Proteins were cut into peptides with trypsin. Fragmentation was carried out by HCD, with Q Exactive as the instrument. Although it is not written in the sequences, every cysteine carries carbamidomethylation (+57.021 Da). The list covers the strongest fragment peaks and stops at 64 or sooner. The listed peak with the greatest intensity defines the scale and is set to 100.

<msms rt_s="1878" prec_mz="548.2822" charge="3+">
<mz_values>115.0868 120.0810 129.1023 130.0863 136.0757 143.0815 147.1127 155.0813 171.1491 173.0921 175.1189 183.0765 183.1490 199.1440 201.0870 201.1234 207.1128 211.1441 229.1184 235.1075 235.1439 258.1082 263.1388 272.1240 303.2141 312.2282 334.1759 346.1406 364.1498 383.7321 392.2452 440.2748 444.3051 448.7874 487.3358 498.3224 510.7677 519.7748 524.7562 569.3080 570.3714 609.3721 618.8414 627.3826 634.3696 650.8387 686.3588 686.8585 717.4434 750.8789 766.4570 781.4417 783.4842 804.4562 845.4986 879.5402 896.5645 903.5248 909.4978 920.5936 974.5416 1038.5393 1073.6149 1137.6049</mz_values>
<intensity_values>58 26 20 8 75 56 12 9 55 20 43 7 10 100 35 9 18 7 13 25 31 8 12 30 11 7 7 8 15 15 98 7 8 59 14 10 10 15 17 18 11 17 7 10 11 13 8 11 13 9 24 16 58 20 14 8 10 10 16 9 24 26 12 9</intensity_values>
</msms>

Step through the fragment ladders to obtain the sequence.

The neutral mass is 1641.825 Da for the 3+ precursor at m/z 548.2822.

y series (read from the C-terminus; start 19.018, water plus a proton):
y1 147.1127: +128.0949 = K
y2 303.2141: +156.1014 = R
y4 487.3358: +184.1217 = possibly A + L/I
y5 634.3696: +147.0338 = M(+15.99)
y6 781.4417: +147.0721 = F
y7 909.4978: +128.0561 = Q
y8 1038.5393: +129.0415 = E
y9 1137.6049: +99.0656 = V
Delta (MH+ - last y): 505.23 = a gap, not read here

b ladder from the N-terminus, baseline proton = 1.007:
b2 143.0815: +142.0742 = a mass that would fit A + A
b3 272.1240: +129.0425 = E

From b 272.1240, y 1137.6049 and the neutral mass: 234.11 = possibly A + Y, or F + S, or H + P

The steps fix {142.0742}E{234.11}VEQFM[Oxidation]{184.1217}RK, where a mass stands for residues that they leave open.

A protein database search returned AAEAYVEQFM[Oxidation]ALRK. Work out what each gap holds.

142.0742 = AA (calculated 142.074)
234.11 = AY (calculated 234.100)
184.1217 = AL (calculated 184.121)
Total: 1641.818 Da calculated, 1641.825 Da from the precursor.

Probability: 0.99
Ion assignments: 115.0868 is a2, 120.0810 is imm(F), 129.1023 is y1-H2O, 130.0863 is y1-NH3, 136.0757 is imm(Y), 143.0815 is b2, 147.1127 is y1, 272.1240 is b3, 303.2141 is y2, 334.1759 is internal-AYV, 346.1406 is internal-EAY-H2O, 364.1498 is internal-EAY, 487.3358 is y4, 510.7677 is y8-H2O++, 519.7748 is y8++, 569.3080 is y9++, 570.3714 is y5-CH4SO, 618.8414 is y10-CH4SO++, 634.3696 is y5, 650.8387 is y10++, 686.3588 is y11++, 686.8585 is y11++ isotope, 717.4434 is y6-CH4SO, 750.8789 is y12++, 781.4417 is y6, 845.4986 is y7-CH4SO, 909.4978 is y7, 974.5416 is y8-CH4SO, 1038.5393 is y8, 1073.6149 is y9-CH4SO, 1137.6049 is y9